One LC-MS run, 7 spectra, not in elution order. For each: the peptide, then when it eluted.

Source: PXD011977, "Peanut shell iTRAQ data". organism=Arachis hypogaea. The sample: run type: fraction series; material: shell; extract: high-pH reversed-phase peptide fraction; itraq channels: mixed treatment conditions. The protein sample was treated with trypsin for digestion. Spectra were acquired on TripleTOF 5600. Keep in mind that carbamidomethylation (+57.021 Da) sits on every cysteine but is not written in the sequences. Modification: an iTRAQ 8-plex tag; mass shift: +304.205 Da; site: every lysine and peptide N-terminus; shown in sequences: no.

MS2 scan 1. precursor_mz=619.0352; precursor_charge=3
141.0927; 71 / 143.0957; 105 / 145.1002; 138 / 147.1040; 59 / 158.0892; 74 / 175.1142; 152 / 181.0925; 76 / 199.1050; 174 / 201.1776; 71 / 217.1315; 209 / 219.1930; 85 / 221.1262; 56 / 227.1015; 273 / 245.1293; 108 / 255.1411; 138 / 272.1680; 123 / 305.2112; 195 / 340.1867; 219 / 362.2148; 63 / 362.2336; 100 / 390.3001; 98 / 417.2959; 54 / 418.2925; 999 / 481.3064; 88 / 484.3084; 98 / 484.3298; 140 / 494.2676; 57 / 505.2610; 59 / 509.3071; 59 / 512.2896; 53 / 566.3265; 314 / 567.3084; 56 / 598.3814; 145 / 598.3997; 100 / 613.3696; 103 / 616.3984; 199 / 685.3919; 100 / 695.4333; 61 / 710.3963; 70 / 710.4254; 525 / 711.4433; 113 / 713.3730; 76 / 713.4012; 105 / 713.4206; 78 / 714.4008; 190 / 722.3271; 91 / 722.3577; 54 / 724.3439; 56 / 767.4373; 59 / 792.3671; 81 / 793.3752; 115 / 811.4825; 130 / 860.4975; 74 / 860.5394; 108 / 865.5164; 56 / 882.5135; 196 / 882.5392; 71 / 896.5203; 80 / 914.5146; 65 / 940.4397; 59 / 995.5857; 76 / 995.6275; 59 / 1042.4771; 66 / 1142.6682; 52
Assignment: IPTPFIATPELVPR, probability 0.99
Explained peaks: 255.14 = y_2-NH3, 272.17 = y_2, 340.19 = internal PEL, 390.30 = a_1, 418.29 = b_1, 484.33 = y_4, 598.38 = b_3-H2O, 613.37 = y_5, 616.40 = b_3, 695.43 = b_4-H2O, 710.40 = y_13-H2O^2, 710.43 = y_6, 811.48 = y_7, 860.54 = b_5, 882.51 = y_8, 995.59 = y_9, 1142.67 = y_10
Apparently also in the isolation window: GFGFVTFASEQAMR, 3+, precursor 617.98. Ions: 505.26 = y_4, 509.31 = b_2, 566.33 = b_3, 713.40 = b_4, 792.37 = y_7
RT (min): 43.6

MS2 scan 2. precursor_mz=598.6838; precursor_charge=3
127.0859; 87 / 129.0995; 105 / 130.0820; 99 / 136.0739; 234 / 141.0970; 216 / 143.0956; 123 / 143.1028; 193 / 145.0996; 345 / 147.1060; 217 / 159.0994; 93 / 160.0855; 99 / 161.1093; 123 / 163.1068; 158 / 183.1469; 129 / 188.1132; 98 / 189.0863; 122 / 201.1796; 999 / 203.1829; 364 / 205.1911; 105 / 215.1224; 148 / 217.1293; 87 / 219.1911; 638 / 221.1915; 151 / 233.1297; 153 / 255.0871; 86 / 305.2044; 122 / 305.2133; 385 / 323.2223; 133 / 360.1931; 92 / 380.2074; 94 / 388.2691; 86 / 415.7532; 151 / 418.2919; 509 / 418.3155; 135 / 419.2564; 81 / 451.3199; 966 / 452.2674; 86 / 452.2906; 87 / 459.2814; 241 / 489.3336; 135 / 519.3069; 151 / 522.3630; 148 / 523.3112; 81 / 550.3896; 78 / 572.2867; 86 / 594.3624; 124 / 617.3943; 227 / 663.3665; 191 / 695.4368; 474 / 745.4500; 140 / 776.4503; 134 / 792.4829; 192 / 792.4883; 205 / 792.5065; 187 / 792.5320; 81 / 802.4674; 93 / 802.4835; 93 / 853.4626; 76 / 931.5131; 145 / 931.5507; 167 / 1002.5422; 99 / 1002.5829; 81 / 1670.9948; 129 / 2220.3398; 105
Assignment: IAQQGEAPPFK, probability 0.99
Explained peaks: 305.21 = whole tag, 418.29 = b_1, 451.32 = y_1, 489.33 = b_2, 617.39 = b_3, 695.44 = y_3, 745.45 = b_4, 792.49 = y_4, 802.47 = b_5, 931.51 = b_6, 1002.54 = b_7
RT (min): 14.6

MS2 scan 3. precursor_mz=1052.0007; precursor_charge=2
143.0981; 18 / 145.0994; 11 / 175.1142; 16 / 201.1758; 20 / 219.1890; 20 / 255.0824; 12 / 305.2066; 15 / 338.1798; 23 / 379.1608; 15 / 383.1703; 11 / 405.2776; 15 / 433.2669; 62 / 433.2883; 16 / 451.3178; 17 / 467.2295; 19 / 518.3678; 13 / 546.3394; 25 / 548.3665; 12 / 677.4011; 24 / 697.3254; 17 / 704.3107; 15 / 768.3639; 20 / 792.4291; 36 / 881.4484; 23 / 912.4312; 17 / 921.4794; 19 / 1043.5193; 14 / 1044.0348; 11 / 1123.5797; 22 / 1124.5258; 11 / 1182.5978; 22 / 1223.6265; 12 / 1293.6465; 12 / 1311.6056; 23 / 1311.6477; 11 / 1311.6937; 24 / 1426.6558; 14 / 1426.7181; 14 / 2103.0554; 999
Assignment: QLMDEMAVIATEEYR, probability 0.99
Explained peaks: 338.18 = y_2, 405.28 = a_1, 433.27 = b_1, 467.23 = y_3, 518.37 = a_2, 677.40 = b_3, 697.33 = y_5, 768.36 = y_6, 792.43 = b_4, 881.45 = y_7, 921.48 = b_5, 1043.52 = parent-NH3^2, 1182.60 = y_10, 1293.65 = y_11-H2O, 1311.61 = y_11, 1426.66 = y_12, 2103.06 = parent
RT (min): 51.2

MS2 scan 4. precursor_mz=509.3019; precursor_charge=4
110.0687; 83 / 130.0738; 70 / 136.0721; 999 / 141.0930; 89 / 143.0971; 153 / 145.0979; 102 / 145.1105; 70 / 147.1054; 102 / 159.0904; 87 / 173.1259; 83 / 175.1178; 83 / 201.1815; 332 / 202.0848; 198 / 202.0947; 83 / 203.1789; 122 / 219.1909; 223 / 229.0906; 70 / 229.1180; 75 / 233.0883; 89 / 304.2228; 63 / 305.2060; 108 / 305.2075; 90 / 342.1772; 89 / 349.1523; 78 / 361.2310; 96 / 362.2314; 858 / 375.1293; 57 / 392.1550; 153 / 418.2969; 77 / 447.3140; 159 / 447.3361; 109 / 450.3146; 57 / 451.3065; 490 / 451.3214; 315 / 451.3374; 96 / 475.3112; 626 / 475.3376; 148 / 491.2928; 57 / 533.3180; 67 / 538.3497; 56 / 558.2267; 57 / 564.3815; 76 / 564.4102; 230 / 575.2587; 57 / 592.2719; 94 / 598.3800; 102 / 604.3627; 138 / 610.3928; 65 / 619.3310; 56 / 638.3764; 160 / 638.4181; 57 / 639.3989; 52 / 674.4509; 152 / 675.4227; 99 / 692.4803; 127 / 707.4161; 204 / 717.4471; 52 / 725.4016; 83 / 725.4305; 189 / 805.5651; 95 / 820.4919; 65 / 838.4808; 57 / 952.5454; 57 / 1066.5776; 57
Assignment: GIYSLNNYLQIK, probability 0.99
Explained peaks: 136.07 = imm. Y, 342.18 = internal LNN, 362.23 = b_1, 392.16 = internal NNY, 447.31 = a_2, 451.32 = y_1, 475.31 = b_2, 533.32 = y_6-NH3^2, 564.41 = y_2, 610.39 = a_3, 638.38 = b_3, 674.45 = y_3-H2O, 675.42 = y_3-NH3, 707.42 = b_4-H2O, 725.40 = b_4, 820.49 = b_5-H2O, 838.48 = b_5, 952.55 = b_6, 1066.58 = b_7
RT (min): 39.9

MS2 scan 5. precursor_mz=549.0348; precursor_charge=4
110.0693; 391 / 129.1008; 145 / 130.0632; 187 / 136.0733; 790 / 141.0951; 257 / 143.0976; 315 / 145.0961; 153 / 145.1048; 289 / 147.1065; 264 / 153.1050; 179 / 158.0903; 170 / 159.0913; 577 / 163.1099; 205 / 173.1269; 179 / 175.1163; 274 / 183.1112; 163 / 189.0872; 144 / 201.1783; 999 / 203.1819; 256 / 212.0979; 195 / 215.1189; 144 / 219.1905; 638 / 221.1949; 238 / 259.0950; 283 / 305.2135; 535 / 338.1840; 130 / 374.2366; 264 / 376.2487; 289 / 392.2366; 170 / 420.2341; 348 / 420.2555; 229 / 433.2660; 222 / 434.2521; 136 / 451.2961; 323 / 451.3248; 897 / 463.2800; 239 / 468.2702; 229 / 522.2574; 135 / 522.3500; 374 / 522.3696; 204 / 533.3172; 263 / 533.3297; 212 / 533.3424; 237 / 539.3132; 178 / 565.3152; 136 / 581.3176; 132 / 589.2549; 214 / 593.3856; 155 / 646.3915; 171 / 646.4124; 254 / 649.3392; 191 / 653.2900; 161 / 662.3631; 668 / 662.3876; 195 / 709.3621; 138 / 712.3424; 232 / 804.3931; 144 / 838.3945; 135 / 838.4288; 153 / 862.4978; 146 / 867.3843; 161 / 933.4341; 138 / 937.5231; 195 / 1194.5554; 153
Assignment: SGMSHEEDQLIPNLYR, probability 0.99
Explained peaks: 110.07 = imm. H, 136.07 = imm. Y, 158.09 = y_1-NH3, 175.12 = y_1, 305.21 = whole tag, 338.18 = y_2, 565.32 = y_4, 589.25 = b_8^2, 649.34 = b_4-H2O, 653.29 = b_9^2, 662.36 = y_5, 804.39 = b_5, 933.43 = b_6
RT (min): 26.6

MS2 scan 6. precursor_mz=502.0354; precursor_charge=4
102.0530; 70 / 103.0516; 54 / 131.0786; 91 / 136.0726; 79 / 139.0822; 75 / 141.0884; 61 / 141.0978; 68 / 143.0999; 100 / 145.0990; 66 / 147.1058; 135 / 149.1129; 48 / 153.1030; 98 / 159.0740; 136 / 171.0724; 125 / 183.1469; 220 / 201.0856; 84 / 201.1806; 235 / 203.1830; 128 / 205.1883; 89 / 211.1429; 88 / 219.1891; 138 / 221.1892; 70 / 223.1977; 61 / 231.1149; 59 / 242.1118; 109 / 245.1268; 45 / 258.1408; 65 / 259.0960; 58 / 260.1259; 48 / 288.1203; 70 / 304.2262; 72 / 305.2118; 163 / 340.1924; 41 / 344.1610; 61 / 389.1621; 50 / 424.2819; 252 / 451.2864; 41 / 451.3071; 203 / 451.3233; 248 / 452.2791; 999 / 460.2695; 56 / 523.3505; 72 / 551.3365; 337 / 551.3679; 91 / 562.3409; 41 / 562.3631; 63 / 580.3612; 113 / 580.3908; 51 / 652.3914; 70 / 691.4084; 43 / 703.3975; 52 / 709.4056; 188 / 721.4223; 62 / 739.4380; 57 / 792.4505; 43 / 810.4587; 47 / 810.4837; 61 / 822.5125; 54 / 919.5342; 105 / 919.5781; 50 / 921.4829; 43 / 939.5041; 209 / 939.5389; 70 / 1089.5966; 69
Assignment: FVTSAEFPLEEK, probability 0.99
Explained peaks: 102.05 = imm. E, 288.12 = internal SAE, 305.21 = whole tag, 389.16 = internal TSAE, 424.28 = a_1, 451.32 = y_1, 452.28 = b_1, 460.27 = y_5^2, 523.35 = a_2, 562.34 = y_2-H2O, 580.36 = y_2, 652.39 = b_3, 709.41 = y_3, 721.42 = b_4-H2O, 739.44 = b_4, 792.45 = b_5-H2O, 810.46 = b_5, 919.53 = y_5, 921.48 = b_6-H2O, 939.50 = b_6
RT (min): 35.0

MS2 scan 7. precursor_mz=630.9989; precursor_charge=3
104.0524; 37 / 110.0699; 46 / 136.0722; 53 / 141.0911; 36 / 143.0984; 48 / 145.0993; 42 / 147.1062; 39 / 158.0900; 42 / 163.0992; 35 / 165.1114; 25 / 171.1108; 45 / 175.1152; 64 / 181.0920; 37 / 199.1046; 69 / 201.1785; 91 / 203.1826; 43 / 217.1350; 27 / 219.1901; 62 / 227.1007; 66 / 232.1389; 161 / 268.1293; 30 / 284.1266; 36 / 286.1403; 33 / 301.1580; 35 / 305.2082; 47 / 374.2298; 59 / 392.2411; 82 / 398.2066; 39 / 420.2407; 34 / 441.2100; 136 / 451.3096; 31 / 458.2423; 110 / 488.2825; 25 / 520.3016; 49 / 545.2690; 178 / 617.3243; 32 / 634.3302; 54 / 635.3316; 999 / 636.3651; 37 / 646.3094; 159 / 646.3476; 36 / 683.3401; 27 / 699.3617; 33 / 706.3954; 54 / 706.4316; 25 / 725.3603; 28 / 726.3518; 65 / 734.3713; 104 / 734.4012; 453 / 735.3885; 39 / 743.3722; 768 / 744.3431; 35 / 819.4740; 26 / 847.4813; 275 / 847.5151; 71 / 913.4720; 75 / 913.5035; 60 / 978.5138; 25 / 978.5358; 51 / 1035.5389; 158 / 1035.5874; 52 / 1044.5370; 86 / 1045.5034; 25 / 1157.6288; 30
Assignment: SQDVIMGLPTSPEGR, probability 0.99
Explained peaks: 104.05 = imm. M, 158.09 = y_1-NH3, 171.11 = internal GL, 181.09 = y_3^2, 227.10 = internal PE, 232.14 = y_2, 268.13 = internal PTS-H2O, 286.14 = internal PTS, 392.24 = b_1, 441.21 = y_4-NH3, 458.24 = y_4, 520.30 = b_2, 545.27 = y_5, 617.32 = b_3-H2O, 635.33 = b_3, 646.31 = y_6, 725.36 = y_7-H2O, 726.35 = y_7-NH3, 734.40 = b_4, 743.37 = y_7, 847.48 = b_5, 913.47 = y_9, 978.51 = b_6, 1035.54 = b_7
RT (min): 24.3